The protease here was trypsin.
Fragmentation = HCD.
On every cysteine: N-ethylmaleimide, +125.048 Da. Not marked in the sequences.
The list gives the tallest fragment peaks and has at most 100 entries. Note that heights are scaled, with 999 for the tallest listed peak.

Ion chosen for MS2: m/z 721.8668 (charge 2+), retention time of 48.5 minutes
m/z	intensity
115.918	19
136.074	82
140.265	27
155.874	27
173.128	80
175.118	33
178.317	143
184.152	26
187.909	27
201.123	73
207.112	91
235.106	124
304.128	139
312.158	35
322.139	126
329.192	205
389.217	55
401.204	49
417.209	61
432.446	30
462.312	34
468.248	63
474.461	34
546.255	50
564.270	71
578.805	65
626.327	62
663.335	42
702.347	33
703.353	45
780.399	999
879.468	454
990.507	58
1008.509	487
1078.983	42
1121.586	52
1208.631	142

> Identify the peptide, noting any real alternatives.
YASIEVGPPAEPGR
Confidence: 99%

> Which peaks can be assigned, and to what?
175.12: y1 +R | 329.19: y3 +PG | 626.33: y6 +PAE | 780.40: y8 +GP | 879.47: y9 +V | 1008.51: y10 +E | 1121.59: y11 +I | 1208.63: y12 +S | 235.11: b2 +YA | 322.14: b3 +S | 564.27: b5 +IE | 663.34: b6 +V | 990.51: y10-H2O | 304.13: b3-H2O | 417.21: b4-H2O | 546.26: b5-H2O | 702.35: b7-H2O | 207.11: a2 | 173.13: internal SI-CO | 201.12: internal SI | 401.20: internal ASIE | 136.07: Y immonium

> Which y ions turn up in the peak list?
y1, y3, y6, y8, y9, y10, y11 and y12.

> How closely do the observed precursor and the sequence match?
The m/z calculates to 721.8673, so the error is -0.8 ppm.

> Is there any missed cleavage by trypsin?
Count: 0.